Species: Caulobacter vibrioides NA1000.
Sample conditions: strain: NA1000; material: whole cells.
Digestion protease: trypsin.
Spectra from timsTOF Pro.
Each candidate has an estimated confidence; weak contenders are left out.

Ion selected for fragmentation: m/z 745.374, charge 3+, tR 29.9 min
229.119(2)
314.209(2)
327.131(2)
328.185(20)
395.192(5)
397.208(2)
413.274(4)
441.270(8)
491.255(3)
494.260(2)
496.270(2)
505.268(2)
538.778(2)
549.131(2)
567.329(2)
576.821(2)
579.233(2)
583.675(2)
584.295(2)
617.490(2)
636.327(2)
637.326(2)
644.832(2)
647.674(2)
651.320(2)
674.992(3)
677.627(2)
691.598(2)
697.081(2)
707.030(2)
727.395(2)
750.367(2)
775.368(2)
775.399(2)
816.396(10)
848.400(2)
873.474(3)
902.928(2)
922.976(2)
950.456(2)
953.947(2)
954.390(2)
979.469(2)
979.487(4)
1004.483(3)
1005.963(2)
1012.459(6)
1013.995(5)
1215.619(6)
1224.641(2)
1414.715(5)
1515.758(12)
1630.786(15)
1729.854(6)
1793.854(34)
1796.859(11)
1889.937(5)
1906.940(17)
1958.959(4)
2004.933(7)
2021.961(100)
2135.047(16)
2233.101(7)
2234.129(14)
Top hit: VLDIYDTQAGLGDKNHVM[Oxidation]TK
Conf.: almost certain, 99%
Other possibilities: none close
Modified residues: oxidation on M18
Chemical formula: C96H156N26O33S
Calculated monoisotopic mass: 2233.1049 Da
Share of listed intensity explained: 67%
Backbone bonds with an ion: 11 of 19
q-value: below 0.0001
From protein: TonB-dependent receptor (CCNA_00338, A0A0H3C5N1)
Location: 274-293
Organism: Caulobacter vibrioides
Neutral mass: 2233.100 Da
Order not fixed by the main ion series: Q8-A9, G10-D13, K14-H16, M18-K20
Peak annotations: 229.12: internal-LD; 328.19: b3; 395.19: y3; 413.27: a4; 441.27: b4; 494.26: y4; 505.27: internal-LDIY; 567.33: y5-CH4SO; 873.47: y7; 1215.62: y11; 1414.72: y13; 1515.76: y14; 1630.79: y15; 1729.85: y16-CH4SO; 1793.85: y16; 1906.94: y17; 2004.93: y18-NH3; 2021.96: y18; 2135.05: y19